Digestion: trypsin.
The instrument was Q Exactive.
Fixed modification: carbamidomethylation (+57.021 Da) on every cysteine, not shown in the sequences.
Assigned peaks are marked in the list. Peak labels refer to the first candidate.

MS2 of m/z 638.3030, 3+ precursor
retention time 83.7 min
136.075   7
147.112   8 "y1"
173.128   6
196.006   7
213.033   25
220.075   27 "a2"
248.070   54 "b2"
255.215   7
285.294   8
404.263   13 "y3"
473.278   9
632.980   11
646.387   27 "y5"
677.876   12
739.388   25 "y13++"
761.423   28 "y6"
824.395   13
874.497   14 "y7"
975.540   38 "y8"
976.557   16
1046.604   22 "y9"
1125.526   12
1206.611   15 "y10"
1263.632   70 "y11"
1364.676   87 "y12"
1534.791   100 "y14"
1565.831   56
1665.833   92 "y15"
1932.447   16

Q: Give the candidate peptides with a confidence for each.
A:
* SCMGLTGCATIDELRTK [secure, 99%]

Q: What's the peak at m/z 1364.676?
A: m/z 1364.676: y12, the last 12 residues (TGCATIDELRTK), charge 1+.

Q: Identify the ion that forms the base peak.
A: m/z 1534.791 is due to y14, that is, the last 14 residues (GLTGCATIDELRTK), charge 1+.